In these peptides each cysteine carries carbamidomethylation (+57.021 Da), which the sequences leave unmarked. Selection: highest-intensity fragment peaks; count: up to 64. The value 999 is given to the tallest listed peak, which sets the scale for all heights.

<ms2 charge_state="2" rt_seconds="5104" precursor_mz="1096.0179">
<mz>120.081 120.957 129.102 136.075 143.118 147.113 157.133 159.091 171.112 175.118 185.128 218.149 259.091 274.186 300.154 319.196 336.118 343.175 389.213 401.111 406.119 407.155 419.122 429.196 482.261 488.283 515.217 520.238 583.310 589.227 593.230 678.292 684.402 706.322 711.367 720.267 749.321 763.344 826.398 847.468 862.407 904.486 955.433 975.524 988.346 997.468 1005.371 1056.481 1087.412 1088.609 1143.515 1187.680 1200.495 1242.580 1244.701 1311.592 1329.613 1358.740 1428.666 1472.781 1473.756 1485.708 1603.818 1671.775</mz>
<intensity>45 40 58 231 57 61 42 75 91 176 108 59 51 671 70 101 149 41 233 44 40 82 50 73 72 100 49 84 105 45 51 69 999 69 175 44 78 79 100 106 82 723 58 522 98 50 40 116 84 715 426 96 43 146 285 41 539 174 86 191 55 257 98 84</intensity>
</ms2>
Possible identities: {"IAYGDWGVSVSTEDGATYTAK": "99%"}
Modifications: none | Calculated monoisotopic mass: 2190.0117 Da | Precursor mass error: +4.4 ppm | Share of listed intensity explained: 36%
Peak annotations:
* 1329.61 = y13+
* 1143.52 = y11+
* 1485.71 = y15+
* 136.08 = Y immonium
* 711.37 = y7+
* 336.12 = int(YGD)
* 1242.58 = y12+
* 1056.48 = y10+
* 185.13 = b2+
* 583.31 = y5+
* 319.20 = y3+
* 826.40 = y8+
* 1428.67 = y14+
* 520.24 = b5+
* 1671.78 = y16+
* 862.41 = b8+
* 407.16 = int(AYGD)
* 763.34 = b7+
* 159.09 = W immonium
* 482.26 = y4+
* 706.32 = b6+
* 147.11 = y1+
* 218.15 = y2+
* 129.10 = y1-H2O+
* 955.43 = y9+
* 157.13 = a2+
* 343.18 = int(WGV)
* 1311.59 = y13-H2O+

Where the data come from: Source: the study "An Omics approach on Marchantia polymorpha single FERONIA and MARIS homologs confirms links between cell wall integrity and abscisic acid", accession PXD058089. Sample organism: Marchantia polymorpha. The sample: run type: fraction series; material: thallus with rhizoids; pooled conditions: Tak-1, Tak-2, Mpfer-1, Mpmri-1; extract: strong cation exchange fractionation; fraction: SCX fraction 5. Digestion protease: trypsin. The instrument in this experiment was Q Exactive Plus; ions were fragmented by HCD.